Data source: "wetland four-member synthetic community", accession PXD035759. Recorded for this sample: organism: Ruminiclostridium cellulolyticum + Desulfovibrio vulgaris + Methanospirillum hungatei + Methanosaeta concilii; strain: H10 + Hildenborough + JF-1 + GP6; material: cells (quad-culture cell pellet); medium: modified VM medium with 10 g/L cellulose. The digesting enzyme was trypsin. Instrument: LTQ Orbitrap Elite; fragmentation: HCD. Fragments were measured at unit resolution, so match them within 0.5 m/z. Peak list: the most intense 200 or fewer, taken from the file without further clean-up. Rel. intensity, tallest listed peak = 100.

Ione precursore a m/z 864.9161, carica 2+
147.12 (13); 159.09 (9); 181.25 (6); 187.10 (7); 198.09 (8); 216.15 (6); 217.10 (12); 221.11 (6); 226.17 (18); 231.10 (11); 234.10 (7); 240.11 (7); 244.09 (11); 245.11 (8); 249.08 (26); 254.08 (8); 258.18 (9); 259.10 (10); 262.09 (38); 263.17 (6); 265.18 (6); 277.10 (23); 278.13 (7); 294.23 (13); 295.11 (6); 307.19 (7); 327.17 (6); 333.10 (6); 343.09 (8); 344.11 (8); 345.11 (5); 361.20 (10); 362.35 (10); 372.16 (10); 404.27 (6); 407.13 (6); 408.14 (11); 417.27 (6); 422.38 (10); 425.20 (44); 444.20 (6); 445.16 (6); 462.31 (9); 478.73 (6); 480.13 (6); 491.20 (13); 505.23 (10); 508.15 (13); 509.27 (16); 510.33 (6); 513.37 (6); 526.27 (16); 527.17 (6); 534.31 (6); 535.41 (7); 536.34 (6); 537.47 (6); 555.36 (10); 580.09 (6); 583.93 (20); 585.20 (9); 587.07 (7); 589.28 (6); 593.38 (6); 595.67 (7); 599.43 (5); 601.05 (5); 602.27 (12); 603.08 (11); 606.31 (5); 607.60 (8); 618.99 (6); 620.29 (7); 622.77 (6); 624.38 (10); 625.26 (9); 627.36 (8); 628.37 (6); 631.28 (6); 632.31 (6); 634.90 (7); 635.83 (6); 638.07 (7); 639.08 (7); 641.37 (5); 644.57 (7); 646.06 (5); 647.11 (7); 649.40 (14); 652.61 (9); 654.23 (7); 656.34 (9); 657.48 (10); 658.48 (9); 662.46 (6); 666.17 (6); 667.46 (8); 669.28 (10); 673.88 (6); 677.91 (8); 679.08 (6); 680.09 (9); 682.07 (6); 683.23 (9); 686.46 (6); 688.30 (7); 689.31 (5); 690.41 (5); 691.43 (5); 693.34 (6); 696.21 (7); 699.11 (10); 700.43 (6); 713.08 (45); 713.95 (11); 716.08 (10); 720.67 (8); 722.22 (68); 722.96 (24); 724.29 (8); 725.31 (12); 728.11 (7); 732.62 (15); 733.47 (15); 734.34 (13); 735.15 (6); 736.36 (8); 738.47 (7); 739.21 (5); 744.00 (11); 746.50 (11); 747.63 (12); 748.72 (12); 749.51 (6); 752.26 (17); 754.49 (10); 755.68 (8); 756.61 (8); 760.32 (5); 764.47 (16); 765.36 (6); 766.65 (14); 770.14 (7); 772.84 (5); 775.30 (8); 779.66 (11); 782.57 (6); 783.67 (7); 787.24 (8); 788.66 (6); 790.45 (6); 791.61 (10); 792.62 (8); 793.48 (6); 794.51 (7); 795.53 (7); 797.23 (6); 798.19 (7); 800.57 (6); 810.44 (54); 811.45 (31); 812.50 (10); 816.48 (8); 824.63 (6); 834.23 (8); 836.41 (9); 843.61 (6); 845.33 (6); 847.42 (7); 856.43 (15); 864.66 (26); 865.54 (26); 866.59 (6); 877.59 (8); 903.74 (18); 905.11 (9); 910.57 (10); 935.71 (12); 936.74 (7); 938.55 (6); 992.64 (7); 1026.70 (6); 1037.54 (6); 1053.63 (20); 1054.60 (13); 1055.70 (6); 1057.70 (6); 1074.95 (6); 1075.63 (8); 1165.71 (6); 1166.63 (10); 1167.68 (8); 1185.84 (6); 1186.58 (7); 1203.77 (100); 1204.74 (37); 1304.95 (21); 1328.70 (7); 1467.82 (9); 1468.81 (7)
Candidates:
* M[Oxidation]NYTPNDLDNIKFK (confident, 99%)
PTMs: oxidation on M1; Formula: C76H117N19O25S; Monoisotopic mass: 1727.8189 Da; Precursor mass error: -0.7 ppm; Matched intensity: 21%; Organism: Ruminiclostridium cellulolyticum; Precursor neutral mass: 1727.818 Da
Fragment assignments: 147.12 is y(1)+, 234.10 is a(2)+, 244.09 is b(2)-H2O+, 262.09 is b(2)+, 294.23 is y(2)+, 404.27 is y(3)-H2O+, 407.13 is b(3)-H2O+, 408.14 is b(3)-NH3+, 422.38 is y(3)+, 425.20 is b(3)+, 508.15 is b(4)-H2O+, 509.27 is b(4)-NH3+, 510.33 is b(4)-NH3+ isotope, 526.27 is b(4)+, 527.17 is b(4)+ isotope, 535.41 is y(4)+, 606.31 is b(5)-NH3+, 649.40 is y(5)+, 746.50 is y(6)-H2O+, 764.47 is y(6)+, 765.36 is y(6)+ isotope, 791.61 is y(13)++, 877.59 is y(7)+, 992.64 is y(8)+, 1203.77 is y(10)+, 1204.74 is y(10)+ isotope, 1467.82 is y(12)+, 1468.81 is y(12)+ isotope